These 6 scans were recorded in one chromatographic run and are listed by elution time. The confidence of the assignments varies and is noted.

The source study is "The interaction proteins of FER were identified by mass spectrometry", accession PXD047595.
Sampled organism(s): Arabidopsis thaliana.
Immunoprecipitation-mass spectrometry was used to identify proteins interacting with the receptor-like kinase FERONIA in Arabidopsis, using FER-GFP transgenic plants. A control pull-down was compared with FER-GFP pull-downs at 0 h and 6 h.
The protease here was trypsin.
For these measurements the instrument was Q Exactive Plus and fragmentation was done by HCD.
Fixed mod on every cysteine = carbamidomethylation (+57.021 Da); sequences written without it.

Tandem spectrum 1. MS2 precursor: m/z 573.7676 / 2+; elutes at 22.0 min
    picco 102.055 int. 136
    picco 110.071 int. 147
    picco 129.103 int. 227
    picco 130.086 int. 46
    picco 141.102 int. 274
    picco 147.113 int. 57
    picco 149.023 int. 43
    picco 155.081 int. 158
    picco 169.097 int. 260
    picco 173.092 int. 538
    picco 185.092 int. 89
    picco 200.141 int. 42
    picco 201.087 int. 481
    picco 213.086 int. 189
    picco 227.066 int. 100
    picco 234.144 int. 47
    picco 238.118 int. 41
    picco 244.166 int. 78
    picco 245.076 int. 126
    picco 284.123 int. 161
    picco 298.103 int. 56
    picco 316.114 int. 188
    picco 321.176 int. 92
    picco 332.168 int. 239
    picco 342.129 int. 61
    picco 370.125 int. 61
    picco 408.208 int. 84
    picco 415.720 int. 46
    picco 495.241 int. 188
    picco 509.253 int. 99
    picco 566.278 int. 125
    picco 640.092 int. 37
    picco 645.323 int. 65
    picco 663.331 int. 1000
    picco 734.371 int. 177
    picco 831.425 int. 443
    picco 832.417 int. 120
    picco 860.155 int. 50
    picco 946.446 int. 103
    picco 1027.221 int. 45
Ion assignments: 147.113 [y1 +K]; 234.144 [y2 +S]; 321.176 [y3 +S]; 408.208 [y4 +S]; 495.241 [y5 +S]; 566.278 [y6 +A]; 663.331 [y7 +P]; 332.168 [y7 2+]; 734.371 [y8 +A]; 831.425 [y9 +P]; 946.446 [y10 +D]; 201.087 [b2 +AE]; 316.114 [b3 +D]; 129.103 [y1-H2O]; 130.086 [y1-NH3]; 645.323 [y7-H2O]; 298.103 [b3-H2O]; 173.092 [a2]; 141.102 [int(PA-CO)]; 169.097 [int(PA)]; 185.092 [int(DP-CO)]; 213.086 [int(DP)]; 227.066 [int(ED-H2O)]; 245.076 [int(ED)]; 284.123 [int(DPA)]; 342.129 [int(EDP)]; 102.055 [Imm-E]
Top hit: AEDPAPASSSSK, 99%
Precursor mass error: +0.5 ppm
Bonds covered: 10 of 11

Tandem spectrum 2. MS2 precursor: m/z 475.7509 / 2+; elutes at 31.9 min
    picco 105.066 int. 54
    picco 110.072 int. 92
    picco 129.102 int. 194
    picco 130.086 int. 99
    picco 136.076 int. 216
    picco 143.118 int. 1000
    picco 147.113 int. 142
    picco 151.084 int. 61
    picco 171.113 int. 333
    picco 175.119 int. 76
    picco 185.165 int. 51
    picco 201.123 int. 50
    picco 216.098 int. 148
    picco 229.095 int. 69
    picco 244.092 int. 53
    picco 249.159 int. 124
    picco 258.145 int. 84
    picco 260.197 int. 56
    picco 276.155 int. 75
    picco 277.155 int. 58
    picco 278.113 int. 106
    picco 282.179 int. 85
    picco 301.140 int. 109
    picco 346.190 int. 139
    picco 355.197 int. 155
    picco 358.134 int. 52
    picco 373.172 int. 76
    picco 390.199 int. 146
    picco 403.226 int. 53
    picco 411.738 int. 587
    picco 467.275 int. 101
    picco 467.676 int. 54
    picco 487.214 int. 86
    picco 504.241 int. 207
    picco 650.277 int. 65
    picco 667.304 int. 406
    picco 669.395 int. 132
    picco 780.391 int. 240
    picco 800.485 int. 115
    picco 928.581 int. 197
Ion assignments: 147.113 [y1 +K]; 276.155 [y2 +E]; 390.199 [y3 +N]; 504.241 [y4 +N]; 667.304 [y5 +Y]; 780.391 [y6 +I]; 171.113 [b2 +AV]; 129.102 [y1-H2O]; 130.086 [y1-NH3]; 258.145 [y2-H2O]; 373.172 [y3-NH3]; 487.214 [y4-NH3]; 650.277 [y5-NH3]; 143.118 [a2]; 216.098 [int(NE-CO)]; 229.095 [int(NN)]; 244.092 [int(NE)]; 249.159 [int(IY-CO)]; 277.155 [int(IY)]; 278.113 [int(YN)]; 358.134 [int(NNE)]; 136.076 [Imm-Y]
Top hit: AVIYNNEK, 99%
Precursor mass error: +0.4 ppm
Bonds covered: 6 of 7

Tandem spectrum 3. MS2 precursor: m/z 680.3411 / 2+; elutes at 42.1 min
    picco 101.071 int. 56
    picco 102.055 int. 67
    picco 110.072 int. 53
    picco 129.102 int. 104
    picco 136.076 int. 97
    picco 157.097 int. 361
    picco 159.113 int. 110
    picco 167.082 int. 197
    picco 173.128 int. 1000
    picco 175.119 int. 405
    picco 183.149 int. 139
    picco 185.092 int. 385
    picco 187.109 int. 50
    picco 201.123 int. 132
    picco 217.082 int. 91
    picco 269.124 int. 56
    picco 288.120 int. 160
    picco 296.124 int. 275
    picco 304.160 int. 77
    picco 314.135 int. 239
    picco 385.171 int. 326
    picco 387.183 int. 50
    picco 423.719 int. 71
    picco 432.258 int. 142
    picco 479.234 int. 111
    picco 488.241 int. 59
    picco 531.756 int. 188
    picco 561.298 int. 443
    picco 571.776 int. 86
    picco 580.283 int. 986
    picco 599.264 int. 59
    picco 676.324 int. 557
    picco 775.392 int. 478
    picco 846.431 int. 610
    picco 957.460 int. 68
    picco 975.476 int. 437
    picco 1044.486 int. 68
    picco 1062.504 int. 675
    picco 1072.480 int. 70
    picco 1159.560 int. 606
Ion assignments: 175.119 [y1 +R]; 304.160 [y2 +E]; 432.258 [y3 +K]; 561.298 [y4 +E]; 676.324 [y5 +D]; 775.392 [y6 +V]; 846.431 [y7 +A]; 423.719 [y7 2+]; 975.476 [y8 +E]; 488.241 [y8 2+]; 1062.504 [y9 +S]; 531.756 [y9 2+]; 1159.560 [y10 +P]; 580.283 [y10 2+]; 201.123 [b2 +SL]; 957.460 [y8-H2O]; 479.234 [y8-H2O 2+]; 1044.486 [y9-H2O]; 173.128 [a2]; 157.097 [int(PS-CO)]; 167.082 [int(PS-H2O)]; 185.092 [int(PS)]; 217.082 [int(SE)]; 288.120 [int(SEA)]; 296.124 [int(PSE-H2O)]; 314.135 [int(PSE)]; 385.171 [int(PSEA)]; 599.264 [int(PSEAVD)]; 102.055 [Imm-E]
Top hit: SLPSEAVDEKER, 99%
Precursor mass error: -0.1 ppm
Bonds covered: 10 of 11

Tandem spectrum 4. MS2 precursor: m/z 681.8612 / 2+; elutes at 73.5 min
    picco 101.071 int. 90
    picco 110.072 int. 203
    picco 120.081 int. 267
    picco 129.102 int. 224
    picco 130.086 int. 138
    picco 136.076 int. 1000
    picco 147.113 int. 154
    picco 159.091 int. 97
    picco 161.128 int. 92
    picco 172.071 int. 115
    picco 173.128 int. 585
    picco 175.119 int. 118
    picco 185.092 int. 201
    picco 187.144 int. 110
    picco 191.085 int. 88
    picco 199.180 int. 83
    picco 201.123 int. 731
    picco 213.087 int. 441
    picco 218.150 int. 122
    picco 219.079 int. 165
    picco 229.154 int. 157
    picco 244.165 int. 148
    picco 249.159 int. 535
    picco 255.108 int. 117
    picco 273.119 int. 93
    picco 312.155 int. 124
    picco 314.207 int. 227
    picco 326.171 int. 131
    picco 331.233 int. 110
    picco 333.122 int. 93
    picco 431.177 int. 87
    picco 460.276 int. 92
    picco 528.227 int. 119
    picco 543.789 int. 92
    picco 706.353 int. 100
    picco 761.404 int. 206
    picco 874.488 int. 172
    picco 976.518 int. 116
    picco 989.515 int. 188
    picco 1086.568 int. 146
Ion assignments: 147.113 [y1 +K]; 218.150 [y2 +A]; 331.233 [y3 +L]; 460.276 [y4 +E]; 761.404 [y7 +SDV]; 874.488 [y8 +L]; 989.515 [y9 +D]; 1086.568 [y10 +P]; 543.789 [y10 2+]; 129.102 [y1-H2O]; 130.086 [y1-NH3]; 201.123 [y2-NH3]; 314.207 [y3-NH3]; 249.159 [a2]; 185.092 [int(PD-CO)]; 213.087 [int(PD)]; 326.171 [int(LPD)]; 431.177 [int(DLSD)]; 528.227 [int(PDLSD)]; 136.076 [Imm-Y]
Top hit: YLPDLSDVELAK, 99%
Precursor mass error: -0.0 ppm
Bonds covered: 8 of 11

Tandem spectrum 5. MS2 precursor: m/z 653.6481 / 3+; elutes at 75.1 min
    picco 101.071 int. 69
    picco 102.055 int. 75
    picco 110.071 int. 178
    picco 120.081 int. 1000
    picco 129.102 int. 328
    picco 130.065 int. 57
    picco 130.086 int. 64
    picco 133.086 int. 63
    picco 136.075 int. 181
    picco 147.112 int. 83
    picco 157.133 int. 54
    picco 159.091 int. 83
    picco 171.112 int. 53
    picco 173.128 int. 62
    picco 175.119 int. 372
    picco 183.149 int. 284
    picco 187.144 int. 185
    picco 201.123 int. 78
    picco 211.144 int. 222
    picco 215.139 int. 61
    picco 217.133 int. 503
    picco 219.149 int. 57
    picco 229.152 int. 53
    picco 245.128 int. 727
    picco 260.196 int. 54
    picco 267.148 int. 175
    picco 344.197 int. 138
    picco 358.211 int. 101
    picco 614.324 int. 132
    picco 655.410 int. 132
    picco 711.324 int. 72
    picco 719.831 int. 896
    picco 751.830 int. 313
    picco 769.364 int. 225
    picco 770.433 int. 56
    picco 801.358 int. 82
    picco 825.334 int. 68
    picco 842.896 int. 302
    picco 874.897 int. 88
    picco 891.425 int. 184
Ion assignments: 175.119 [y1 +R]; 751.830 [y13 2+]; 801.358 [y14 2+ +V]; 874.897 [y15 2+ +F]; 211.144 [b2 +IP]; 358.211 [b3 +F]; 614.324 [y5-CH4SO]; 719.831 [y13-CH4SO 2+]; 769.364 [y14-CH4SO 2+]; 842.896 [y15-CH4SO 2+]; 183.149 [a2]; 344.197 [int(PFV)]; 102.055 [Imm-E]; 120.081 [Imm-F]
Top hit: IPFVPISGFEGDNM(+15.99)IER with a sodium ion in place of a proton (+21.982 Da) (unlocalised), 40%

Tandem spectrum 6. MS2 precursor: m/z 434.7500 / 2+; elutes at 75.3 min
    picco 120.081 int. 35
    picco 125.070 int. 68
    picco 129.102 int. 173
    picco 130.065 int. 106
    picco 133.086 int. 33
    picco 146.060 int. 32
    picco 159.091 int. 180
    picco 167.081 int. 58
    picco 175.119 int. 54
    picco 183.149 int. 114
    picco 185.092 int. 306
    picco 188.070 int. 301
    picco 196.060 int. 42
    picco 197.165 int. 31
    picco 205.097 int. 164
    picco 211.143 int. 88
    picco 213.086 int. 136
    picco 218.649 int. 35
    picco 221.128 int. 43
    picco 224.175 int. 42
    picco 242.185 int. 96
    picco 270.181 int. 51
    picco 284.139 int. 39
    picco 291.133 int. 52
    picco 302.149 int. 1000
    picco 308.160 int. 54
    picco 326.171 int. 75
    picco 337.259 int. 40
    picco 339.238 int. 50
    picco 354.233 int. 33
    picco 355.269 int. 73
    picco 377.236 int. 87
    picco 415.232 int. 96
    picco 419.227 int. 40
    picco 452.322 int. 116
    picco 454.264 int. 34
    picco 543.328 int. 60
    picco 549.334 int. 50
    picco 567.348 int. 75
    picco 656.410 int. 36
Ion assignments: 205.097 [y1 +W]; 302.149 [y2 +P]; 415.232 [y3 +L]; 543.328 [y4 +K]; 656.410 [y5 +L]; 377.236 [y6 2+ +P]; 213.086 [b2 +DP]; 326.171 [b3 +L]; 454.264 [b4 +K]; 567.348 [b5 +L]; 284.139 [y2-H2O]; 308.160 [b3-H2O]; 549.334 [b5-H2O]; 185.092 [a2]; 183.149 [int(PL-CO)]; 211.143 [int(PL)]; 242.185 [int(LK)]; 339.238 [int(PLK)]; 355.269 [int(LKL)]; 452.322 [int(PLKL)]; 159.091 [Imm-W]
Top hit: DPLKLPW, 99%
Precursor mass error: +0.0 ppm
Bonds covered: 6 of 6